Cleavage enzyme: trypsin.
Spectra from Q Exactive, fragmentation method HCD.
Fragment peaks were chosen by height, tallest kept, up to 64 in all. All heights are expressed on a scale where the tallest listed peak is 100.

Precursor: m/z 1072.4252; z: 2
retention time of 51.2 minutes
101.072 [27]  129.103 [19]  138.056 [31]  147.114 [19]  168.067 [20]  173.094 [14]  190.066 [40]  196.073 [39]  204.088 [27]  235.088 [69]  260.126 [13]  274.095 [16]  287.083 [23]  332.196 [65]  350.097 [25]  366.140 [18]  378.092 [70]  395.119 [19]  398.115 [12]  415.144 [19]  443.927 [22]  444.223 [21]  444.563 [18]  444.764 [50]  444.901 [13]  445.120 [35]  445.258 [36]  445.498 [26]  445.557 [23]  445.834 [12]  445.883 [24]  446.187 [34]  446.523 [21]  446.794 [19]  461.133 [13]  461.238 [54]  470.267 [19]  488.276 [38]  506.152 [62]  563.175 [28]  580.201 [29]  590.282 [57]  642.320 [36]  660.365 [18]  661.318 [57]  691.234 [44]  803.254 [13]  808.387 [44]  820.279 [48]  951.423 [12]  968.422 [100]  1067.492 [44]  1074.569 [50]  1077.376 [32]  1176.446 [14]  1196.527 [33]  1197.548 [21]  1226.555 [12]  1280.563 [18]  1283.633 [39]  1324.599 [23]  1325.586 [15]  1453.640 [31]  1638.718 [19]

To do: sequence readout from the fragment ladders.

The precursor, m/z 1072.4252 with charge state 2+, has neutral mass 2142.836 Da.

The y series goes from the C-terminus, and its starting value is water plus a proton (19.018):
y1 147.114: +128.096 = K
y3 332.196: +185.082 = a gap that fits A + N, or G + Q (order open)
y4 461.238: +129.042 = E
y5 590.282: +129.044 = E
y6 661.318: +71.036 = A
y7 808.387: +147.069 = F
y8 968.422: +160.035 = C(+57.02)
y9 1067.492: +99.070 = V
y10 1196.527: +129.035 = E
y11 1324.599: +128.072 = Q
y12 1453.640: +129.041 = E
y14 1638.718: +185.078 = a gap that fits A + N, or G + Q (order open)
Spacing between the final y ion and MH+: 505.13 = unidentified residues

The b ladder begins at 1.007 (a proton) and is read from the N-terminus:
b 378.092: +377.085 = unidentified residues
b 506.152: +128.060 = Q
b 563.175: +57.023 = G
b 691.234: +128.059 = Q
b 820.279: +129.045 = E
b 1077.376: +257.097 = a gap that fits A + W, or C(+57.02) + P, or E + Q (order open)
b 1176.446: +99.070 = V

Together the steps give [377.085]QGQEQEVC[Carbamidomethyl]FAEE[185.082]K, with each open stretch written as its mass.

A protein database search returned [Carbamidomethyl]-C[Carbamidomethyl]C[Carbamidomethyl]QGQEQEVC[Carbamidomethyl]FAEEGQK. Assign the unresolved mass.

377.085 Da is [Carbamidomethyl]-C[Carbamidomethyl]C[Carbamidomethyl], whose residues add up to 377.083.
185.082 Da is GQ, whose residues add up to 185.080.
The whole peptide comes to 2142.840 Da, against 2142.836 measured.

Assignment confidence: very likely, 90%
Fragment annotation:
m/z 101.072: Imm-Q
m/z 129.103: y1-H2O
m/z 147.114: y1
m/z 190.066: a1
m/z 332.196: y3
m/z 350.097: a2
m/z 378.092: b2
m/z 461.238: y4
m/z 506.152: b3
m/z 563.175: b4
m/z 590.282: y5
m/z 661.318: y6
m/z 691.234: b5
m/z 803.254: b6-NH3
m/z 808.387: y7
m/z 820.279: b6
m/z 968.422: y8
m/z 1067.492: y9
m/z 1077.376: b8
m/z 1176.446: b9
m/z 1196.527: y10
m/z 1324.599: y11
m/z 1453.640: y12
m/z 1638.718: y14